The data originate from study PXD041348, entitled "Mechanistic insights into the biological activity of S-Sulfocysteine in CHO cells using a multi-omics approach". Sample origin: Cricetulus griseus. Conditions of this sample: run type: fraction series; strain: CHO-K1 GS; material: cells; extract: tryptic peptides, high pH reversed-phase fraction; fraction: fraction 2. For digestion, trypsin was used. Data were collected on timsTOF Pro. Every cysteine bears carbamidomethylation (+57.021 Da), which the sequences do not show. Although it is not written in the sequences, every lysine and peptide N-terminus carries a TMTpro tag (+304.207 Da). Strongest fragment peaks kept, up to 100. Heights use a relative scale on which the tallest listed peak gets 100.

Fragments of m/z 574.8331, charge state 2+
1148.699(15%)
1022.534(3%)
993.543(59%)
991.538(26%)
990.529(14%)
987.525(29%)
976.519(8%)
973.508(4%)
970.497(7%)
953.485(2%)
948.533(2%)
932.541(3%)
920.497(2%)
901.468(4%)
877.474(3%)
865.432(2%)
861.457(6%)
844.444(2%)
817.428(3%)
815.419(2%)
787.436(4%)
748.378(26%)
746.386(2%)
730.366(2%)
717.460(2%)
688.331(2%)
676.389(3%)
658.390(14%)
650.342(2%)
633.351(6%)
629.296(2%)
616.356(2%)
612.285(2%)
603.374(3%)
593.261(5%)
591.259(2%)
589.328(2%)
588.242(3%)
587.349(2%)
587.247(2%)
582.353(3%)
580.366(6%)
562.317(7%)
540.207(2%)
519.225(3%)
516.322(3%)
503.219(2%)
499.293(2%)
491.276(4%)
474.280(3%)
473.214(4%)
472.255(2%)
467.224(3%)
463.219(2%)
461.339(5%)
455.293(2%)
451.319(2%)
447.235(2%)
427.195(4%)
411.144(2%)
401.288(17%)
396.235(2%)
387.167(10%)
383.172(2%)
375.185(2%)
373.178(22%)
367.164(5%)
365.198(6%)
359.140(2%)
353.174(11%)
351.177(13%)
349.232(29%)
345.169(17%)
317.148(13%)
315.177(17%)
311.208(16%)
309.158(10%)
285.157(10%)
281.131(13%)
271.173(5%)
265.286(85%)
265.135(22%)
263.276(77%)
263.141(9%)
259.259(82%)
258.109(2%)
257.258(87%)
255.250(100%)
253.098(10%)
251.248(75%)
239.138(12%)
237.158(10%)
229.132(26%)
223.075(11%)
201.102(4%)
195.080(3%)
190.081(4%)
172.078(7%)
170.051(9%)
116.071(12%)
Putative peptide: GEAADLLR - 90%
Mods: only the fixed ones | Calculated mass: 1147.6522 Da | Precursor error: -0.5 ppm | Bonds covered: 6 of 7 | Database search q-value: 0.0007 | Source protein: Caveolae associated 1 (Cavin1, G3HLX0) | Protein positions: 357-364 | Order not shown by the fragments: L7-R8
Annotation: 271.173: y2-NH3, 401.288: y3, 491.276: b2, 499.293: y4-NH3, 516.322: y4, 562.317: b3, 587.349: y5, 633.351: b4, 658.390: y6, 730.366: b5-H2O, 748.378: b5, 787.436: y7, 861.457: b6